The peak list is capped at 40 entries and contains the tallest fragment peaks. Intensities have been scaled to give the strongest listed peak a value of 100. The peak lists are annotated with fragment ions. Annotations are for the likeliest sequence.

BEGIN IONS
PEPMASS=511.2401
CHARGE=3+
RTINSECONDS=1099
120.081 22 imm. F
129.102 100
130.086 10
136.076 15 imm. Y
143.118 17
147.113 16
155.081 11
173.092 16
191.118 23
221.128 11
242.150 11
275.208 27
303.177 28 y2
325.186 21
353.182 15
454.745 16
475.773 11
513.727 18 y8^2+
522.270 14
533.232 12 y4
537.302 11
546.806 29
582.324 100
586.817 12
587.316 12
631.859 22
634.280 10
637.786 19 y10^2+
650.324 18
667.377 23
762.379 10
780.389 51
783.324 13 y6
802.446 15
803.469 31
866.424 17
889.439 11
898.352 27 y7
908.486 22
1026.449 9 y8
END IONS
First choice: GSITFKDSYDDQR (99%)
Modifications: none
Chemical formula: C65H98N18O25
Error: +2.2 ppm
Share of listed intensity explained: 19%
Backbone bonds with an ion: 6 of 12
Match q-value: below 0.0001
Source protein: Enterotoxin (Amuc_0216, B2UMB0)
Organism: Akkermansia muciniphila
Measured neutral mass: 1530.698 Da

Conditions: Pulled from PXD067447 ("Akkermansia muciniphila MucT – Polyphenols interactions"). The sample is from Akkermansia muciniphila ATCC BAA-835. Sample details: strain: MucT (ATCC BAA-835); material: cells; medium: basal medium; treatment: vehicle control; time: 21 h. The digest was prepared with trypsin. How were the spectra acquired? On Orbitrap Exploris 480, using HCD.